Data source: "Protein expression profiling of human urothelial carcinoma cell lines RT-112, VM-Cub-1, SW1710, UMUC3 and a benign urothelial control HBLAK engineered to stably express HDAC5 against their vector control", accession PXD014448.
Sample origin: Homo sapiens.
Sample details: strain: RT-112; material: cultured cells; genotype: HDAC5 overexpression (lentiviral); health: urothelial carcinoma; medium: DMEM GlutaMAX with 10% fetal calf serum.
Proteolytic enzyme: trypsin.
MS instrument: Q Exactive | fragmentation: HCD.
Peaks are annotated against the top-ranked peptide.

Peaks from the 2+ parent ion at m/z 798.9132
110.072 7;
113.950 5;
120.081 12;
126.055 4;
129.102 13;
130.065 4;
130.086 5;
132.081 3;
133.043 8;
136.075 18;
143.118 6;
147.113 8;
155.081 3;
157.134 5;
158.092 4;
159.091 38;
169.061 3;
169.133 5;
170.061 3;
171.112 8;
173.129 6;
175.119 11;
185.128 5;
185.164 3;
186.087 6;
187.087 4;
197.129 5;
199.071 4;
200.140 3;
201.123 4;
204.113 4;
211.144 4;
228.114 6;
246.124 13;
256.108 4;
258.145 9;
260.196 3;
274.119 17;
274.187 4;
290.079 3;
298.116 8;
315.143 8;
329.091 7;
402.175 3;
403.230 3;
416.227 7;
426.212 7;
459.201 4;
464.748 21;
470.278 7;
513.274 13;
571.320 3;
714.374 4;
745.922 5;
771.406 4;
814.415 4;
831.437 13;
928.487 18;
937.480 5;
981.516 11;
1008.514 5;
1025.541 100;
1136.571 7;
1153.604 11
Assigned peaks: 175.119 = y1 +R, 571.320 = y5, 831.437 = y7 +PY, 928.487 = y8 +P, 464.748 = y8^2, 1025.541 = y9 +P, 513.274 = y9^2, 1153.604 = y10 +Q, 171.112 = b2 +GL, 258.145 = b3 +S, 158.092 = y1-NH3, 814.415 = y7-NH3, 1008.514 = y9-NH3, 1136.571 = y10-NH3, 426.212 = b4-H2O, 143.118 = a2, 173.129 = int LS-CO, 201.123 = int LS, 246.124 = int SW-CO, 256.108 = int SW-H2O, 274.119 = int SW, 315.143 = int WQ, 402.175 = int SWQ, 136.075 = immonium Y, 159.091 = immonium W
Peptide: GLSWQPPPYTPTPR (prob. 0.99)
Mods: none; Formula: C75H109N19O20; Calculated monoisotopic mass: 1595.8096 Da; Mass error: +1.4 ppm; Intensity explained: 63%; Backbone bonds with an ion: 8 of 13; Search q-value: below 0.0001; Protein match: E3 ubiquitin-protein ligase HUWE1 (HUWE1, Q7Z6Z7); Protein positions: 1112-1125; Species: Homo sapiens; Precursor neutral mass: 1595.812 Da